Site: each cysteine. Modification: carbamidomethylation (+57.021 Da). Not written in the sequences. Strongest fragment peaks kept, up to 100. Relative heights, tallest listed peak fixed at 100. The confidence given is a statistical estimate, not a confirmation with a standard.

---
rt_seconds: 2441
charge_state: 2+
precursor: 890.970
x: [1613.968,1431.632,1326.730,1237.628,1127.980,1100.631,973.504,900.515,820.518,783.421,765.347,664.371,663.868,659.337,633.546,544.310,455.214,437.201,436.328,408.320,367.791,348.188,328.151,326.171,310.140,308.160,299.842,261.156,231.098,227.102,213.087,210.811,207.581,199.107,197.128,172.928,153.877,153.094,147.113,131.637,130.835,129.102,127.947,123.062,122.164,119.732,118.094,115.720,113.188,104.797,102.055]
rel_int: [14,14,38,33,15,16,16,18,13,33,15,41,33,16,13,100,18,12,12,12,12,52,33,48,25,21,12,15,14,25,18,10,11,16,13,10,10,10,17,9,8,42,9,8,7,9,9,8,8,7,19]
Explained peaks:
| m/z | ion |
|---|---|
| 147.113 | y1 |
| 261.156 | y2 |
| 348.188 | y3 |
| 544.310 | y5 |
| 659.337 | y6 |
| 900.515 | y8 |
| 1100.631 | y10 |
| 1326.730 | y12 |
| 663.868 | y12++ |
| 326.171 | b3 |
| 455.214 | b4 |
| 1237.628 | b11 |
| 129.102 | y1-H2O |
| 308.160 | b3-H2O |
| 437.201 | b4-H2O |
| 197.128 | a2 |
| 199.107 | EP-CO internal |
| 213.087 | DP internal |
| 227.102 | EP internal |
| 231.098 | TE internal |
| 310.140 | TEP-H2O internal |
| 328.151 | TEP internal |
| 102.055 | E immonium |
| 664.371 | y12++ 13C |
Putative IDs:
#1 [Glu->pyro-Glu]-ELTEPETVKLDPVSNK (prob. 70%)

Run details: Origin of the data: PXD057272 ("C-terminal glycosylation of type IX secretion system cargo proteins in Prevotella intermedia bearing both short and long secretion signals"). Source organism: Prevotella intermedia ATCC 25611 = DSM 20706. Sample conditions: strain: ATCC 25611; medium: brain-heart infusion and tryptic soy broth with hemin, vitamin K and cysteine; time: 24 h growth. Digestion protease: trypsin. Tandem mass spectra were obtained on Orbitrap Fusion Lumos.